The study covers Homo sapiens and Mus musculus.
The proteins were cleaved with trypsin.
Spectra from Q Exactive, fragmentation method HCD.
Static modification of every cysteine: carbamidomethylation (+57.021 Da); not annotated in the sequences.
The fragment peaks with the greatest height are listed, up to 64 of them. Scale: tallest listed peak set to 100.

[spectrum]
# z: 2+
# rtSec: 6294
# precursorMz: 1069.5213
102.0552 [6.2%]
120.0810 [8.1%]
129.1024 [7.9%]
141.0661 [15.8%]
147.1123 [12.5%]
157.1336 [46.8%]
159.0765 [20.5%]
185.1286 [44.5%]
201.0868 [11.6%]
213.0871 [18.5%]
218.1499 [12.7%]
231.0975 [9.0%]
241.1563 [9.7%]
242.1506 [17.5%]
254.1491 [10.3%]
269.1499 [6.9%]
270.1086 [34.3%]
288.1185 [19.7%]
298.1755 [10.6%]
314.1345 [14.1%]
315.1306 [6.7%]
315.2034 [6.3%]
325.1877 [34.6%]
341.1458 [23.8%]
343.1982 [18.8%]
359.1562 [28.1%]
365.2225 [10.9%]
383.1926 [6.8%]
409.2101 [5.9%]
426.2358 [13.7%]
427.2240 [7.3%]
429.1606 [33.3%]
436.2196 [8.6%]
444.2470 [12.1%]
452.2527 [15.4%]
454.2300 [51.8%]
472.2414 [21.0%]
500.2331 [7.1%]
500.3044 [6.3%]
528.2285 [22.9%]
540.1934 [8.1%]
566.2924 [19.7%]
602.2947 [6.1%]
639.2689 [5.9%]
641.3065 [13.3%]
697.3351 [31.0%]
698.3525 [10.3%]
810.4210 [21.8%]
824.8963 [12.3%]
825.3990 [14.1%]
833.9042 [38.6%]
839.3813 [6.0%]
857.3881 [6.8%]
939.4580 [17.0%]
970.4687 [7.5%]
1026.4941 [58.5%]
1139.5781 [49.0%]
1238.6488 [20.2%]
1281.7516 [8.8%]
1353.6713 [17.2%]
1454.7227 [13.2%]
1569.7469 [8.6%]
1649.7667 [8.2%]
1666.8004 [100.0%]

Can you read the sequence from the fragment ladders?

Charge 2+ and m/z 1069.5213 put the neutral mass of the precursor at 2137.028 Da.

y ladder from the C-terminus, baseline water + proton = 19.018:
y1 147.1123: +128.0945 = K
y2 218.1499: +71.0376 = A
y3 365.2225: +147.0726 = F
y4 452.2527: +87.0302 = S
y5 566.2924: +114.0397 = N
y6 697.3351: +131.0427 = M
y7 810.4210: +113.0859 = L/I
y8 939.4580: +129.0370 = E
y9 1026.4941: +87.0361 = S
y10 1139.5781: +113.0840 = L/I
y11 1238.6488: +99.0707 = V
y12 1353.6713: +115.0225 = D
y13 1454.7227: +101.0514 = T
y14 1569.7469: +115.0242 = D
y15 1666.8004: +97.0535 = P
MH+ minus the last y ion: 471.23 = an open gap

From a start of one proton (1.007), the b ions read from the N-terminal end:
b2 185.1286: +184.1213 = a gap (could be A + L/I, in either order)
b3 242.1506: +57.0220 = G
b4 343.1982: +101.0476 = T
b5 472.2414: +129.0432 = E

That gives <gap 184.1213>GTEPDTDVLSELMNSFAK; these steps do not settle the rest. L is written for L/I.

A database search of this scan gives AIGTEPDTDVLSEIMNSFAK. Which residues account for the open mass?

Gap 184.1213 -> AI (184.121)
The peptide's calculated mass is 2137.025 Da.

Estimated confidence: confident, 99%
Peaks accounted for: 147.1123 = y1, 218.1499 = y2, 365.2225 = y3, 452.2527 = y4, 566.2924 = y5, 697.3351 = y6, 810.4210 = y7, 939.4580 = y8, 1026.4941 = y9, 1139.5781 = y10, 1238.6488 = y11, 1353.6713 = y12, 1454.7227 = y13, 1569.7469 = y14, 1666.8004 = y15, 833.9042 = y15++, 185.1286 = b2, 242.1506 = b3, 343.1982 = b4, 472.2414 = b5, 129.1024 = y1-H2O, 1649.7667 = y15-NH3, 824.8963 = y15-H2O++, 825.3990 = y15-NH3++, 325.1877 = b4-H2O, 454.2300 = b5-H2O, 157.1336 = a2, 315.2034 = a4, 444.2470 = a5, 141.0661 = internal GT-H2O, 159.0765 = internal GT, 213.0871 = internal PD, 231.0975 = internal TE, 270.1086 = internal GTE-H2O, 288.1185 = internal GTE, 314.1345 = internal PDT, 429.1606 = internal PDTD, 528.2285 = internal PDTDV, 102.0552 = immonium E, 120.0810 = immonium F